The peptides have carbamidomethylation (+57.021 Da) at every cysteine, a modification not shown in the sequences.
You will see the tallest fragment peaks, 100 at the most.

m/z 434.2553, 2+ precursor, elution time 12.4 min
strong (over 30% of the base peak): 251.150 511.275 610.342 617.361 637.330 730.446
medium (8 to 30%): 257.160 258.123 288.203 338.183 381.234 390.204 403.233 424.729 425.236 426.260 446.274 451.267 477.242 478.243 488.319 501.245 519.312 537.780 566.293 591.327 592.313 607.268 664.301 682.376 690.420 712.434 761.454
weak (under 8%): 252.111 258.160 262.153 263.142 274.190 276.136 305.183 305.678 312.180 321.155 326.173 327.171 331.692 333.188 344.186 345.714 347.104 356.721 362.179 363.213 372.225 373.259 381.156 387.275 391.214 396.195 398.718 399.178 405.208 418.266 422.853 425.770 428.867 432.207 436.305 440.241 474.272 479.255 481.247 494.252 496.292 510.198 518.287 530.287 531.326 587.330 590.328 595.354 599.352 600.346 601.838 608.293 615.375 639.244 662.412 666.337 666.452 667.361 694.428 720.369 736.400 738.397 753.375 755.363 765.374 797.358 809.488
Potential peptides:
1. HIETIVR	99%
Modified residues: none | Elemental formula: C38H66N12O11 | Theoretical neutral mass: 866.4974 Da | Mass error: -1.6 ppm | Intensity explained: 25% | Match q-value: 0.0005 | From protein: DNA-directed RNA polymerase subunit beta' (rpoC, Q1D7U2) | Residues: 1243-1249 | Measured neutral mass: 866.496 Da | Residues the ladder does not order: V6-R7
Peak labels: y5 617.361, y6 730.446, b2 251.150, y6-H2O 712.434, y4 488.319, y2-NH3 257.160, y6-H2O^2 356.721, y5-H2O 599.352, b3-H2O 362.179, y3 387.275, y2 274.190
Likely also present: ACADIYR (2+, m/z 434.70): y2 338.183, y3 451.267, y4 566.293, y5 637.330, y6 797.358

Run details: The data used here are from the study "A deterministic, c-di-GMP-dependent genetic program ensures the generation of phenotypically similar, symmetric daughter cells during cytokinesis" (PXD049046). The material is from Myxococcus xanthus. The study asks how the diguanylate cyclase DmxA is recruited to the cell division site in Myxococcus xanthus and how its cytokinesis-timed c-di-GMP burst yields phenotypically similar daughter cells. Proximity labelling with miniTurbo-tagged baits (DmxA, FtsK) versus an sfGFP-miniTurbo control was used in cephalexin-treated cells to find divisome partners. Sample conditions: material: cells; treatment: biotin 100 µM and cephalexin 35 µg/ml; time: 4 h; medium: 1% CTT liquid medium; extract: streptavidin enrichment of biotinylated proteins, on-bead tryptic digest. Enzymatic digestion was performed using trypsin. Mass spectrometer Orbitrap Exploris 480, fragmentation HCD.